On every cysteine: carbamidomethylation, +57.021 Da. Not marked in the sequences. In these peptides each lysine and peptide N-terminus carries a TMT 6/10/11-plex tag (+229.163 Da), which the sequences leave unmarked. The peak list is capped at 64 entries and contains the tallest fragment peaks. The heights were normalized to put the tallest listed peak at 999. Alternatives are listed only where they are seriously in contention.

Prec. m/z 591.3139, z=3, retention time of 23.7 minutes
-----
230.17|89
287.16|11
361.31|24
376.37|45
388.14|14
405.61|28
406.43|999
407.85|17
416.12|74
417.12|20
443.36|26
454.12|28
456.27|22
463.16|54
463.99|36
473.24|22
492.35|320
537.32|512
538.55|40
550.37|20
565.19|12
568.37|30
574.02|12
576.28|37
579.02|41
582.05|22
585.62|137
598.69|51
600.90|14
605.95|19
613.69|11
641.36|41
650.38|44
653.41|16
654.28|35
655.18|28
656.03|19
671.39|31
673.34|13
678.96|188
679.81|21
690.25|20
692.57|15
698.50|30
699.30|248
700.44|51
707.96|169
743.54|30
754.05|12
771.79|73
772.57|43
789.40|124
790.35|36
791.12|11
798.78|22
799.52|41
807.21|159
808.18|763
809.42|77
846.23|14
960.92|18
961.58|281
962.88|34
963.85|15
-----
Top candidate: GEGPEFDVNLSK with a sodium ion in place of a proton (+21.982 Da); the site is not settled
Posterior probability: 90%
Protein: Neuroblast differentiation-associated protein AHNAK (AHNAK, Q09666); Location: 1013-1024; Protein's organism: Homo sapiens; Observed mass: 1770.920 Da
Fragment ions: 463.16 (y2); 576.28 (y3); 789.40 (y5); 537.32 (y7^2+); 650.38 (y9^2+); 678.96 (y10^2+); 416.12 (b2); 473.24 (b3); 699.30 (b5); 492.35 (b7^2+); 598.69 (b9^2+); 585.62 (prec-H2O^3+); 417.12 (b2 13C); 700.44 (b5 13C); 790.35 (y5 13C)

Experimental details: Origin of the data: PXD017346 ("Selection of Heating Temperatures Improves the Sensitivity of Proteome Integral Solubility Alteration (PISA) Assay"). Source species: Homo sapiens. Sample conditions: material: cell line lysate. Proteolysis: trypsin. Instrument: Orbitrap Fusion, CID. Fragment tolerance: 0.5 m/z.